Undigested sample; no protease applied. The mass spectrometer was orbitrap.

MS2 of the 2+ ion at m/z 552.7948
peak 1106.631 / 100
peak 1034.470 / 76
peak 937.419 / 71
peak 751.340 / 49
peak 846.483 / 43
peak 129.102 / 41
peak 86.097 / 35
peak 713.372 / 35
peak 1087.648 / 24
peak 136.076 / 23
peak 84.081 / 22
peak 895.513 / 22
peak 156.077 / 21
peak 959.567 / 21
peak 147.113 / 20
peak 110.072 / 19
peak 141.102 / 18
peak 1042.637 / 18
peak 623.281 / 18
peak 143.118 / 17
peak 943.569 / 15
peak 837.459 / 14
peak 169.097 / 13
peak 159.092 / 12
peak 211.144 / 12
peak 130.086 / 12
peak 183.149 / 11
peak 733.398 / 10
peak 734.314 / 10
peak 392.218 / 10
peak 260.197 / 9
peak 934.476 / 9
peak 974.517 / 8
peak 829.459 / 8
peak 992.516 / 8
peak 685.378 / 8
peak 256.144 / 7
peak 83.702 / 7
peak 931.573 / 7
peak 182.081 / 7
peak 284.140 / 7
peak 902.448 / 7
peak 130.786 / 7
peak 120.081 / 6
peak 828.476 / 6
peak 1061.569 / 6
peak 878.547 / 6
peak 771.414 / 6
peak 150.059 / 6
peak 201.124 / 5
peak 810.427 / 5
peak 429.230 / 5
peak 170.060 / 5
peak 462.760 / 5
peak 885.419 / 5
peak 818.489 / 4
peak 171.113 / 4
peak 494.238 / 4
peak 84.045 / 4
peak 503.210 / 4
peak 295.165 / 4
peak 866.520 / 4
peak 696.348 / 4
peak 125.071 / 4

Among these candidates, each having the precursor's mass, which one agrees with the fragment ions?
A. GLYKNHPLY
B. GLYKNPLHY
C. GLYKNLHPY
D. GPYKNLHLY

Chosen: A (GLYKNHPLY). Count of matched b and y ions: 8 for A, 4 for B, 4 for C and 3 for D.

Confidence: 99%
Fragment matches:
| m/z | ion |
|---|---|
| 86.097 | Imm-L/I |
| 713.372 | b6 |
| 136.076 | Imm-Y |
| 84.081 | Imm-K-NH3 |
| 110.072 | Imm-H |
| 143.118 | a2 |
| 392.218 | y3 |
| 934.476 | y7 |
| 685.378 | a6 |
| 182.081 | y1 |
| 771.414 | y6 |
| 810.427 | b7 |
| 171.113 | b2 |
| 295.165 | y2 |
| 696.348 | b6-NH3 |
Likely co-fragmented peptide: APWQERSTM (2+), giving y1 150.059, b2 169.097, y4 494.238, y5 623.281, y6 751.340, y7 937.419, y8 1034.470